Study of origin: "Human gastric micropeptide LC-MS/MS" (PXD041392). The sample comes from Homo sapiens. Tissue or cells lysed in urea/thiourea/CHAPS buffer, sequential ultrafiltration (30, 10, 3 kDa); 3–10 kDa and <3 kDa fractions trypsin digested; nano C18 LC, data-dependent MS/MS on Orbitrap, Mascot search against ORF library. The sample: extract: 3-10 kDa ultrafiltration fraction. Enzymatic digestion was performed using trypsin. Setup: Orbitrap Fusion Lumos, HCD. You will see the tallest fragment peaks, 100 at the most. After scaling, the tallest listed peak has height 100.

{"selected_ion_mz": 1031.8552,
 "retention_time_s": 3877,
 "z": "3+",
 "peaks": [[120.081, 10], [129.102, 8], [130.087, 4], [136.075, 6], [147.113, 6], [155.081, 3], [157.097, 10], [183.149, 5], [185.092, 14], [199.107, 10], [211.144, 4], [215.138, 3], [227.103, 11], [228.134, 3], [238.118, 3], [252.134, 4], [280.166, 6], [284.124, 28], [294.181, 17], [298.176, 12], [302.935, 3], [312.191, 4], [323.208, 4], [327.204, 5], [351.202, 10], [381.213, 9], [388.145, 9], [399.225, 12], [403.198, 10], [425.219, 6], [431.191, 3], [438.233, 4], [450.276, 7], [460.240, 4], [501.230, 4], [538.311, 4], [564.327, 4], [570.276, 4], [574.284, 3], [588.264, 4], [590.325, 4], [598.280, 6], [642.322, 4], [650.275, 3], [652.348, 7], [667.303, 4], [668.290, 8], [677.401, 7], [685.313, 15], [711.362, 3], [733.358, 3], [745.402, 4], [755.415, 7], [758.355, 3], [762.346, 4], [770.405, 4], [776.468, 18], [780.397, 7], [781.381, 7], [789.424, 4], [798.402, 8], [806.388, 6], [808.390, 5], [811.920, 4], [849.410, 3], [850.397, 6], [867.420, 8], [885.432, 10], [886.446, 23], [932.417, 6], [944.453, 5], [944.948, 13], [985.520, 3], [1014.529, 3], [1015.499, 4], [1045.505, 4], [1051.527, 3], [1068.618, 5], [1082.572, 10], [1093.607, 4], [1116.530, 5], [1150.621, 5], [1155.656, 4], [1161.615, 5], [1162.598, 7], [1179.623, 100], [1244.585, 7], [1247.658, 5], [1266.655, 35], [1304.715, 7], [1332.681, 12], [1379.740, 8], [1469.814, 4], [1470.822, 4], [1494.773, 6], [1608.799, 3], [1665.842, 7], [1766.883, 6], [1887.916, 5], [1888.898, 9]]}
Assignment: (+26)-EAGFPPGVVNIVPGYGPTAGAAISSHMDIDK
Estimated confidence: uncertain, 40%
Also possible: other (uncertain, 60%)
Annotation:
m/z 120.081: immonium F
m/z 129.102: y_1-H2O
m/z 130.087: y_1-NH3
m/z 136.075: immonium Y
m/z 147.113: y_1
m/z 199.107: a_2
m/z 227.103: b_2
m/z 284.124: b_3
m/z 403.198: a_4
m/z 431.191: b_4
m/z 758.355: y_6
m/z 781.381: b_8
m/z 867.420: y_17++
m/z 932.417: y_8
m/z 944.453: y_19++
m/z 1045.505: y_9
m/z 1116.530: y_10
m/z 1244.585: y_12
m/z 1887.916: y_19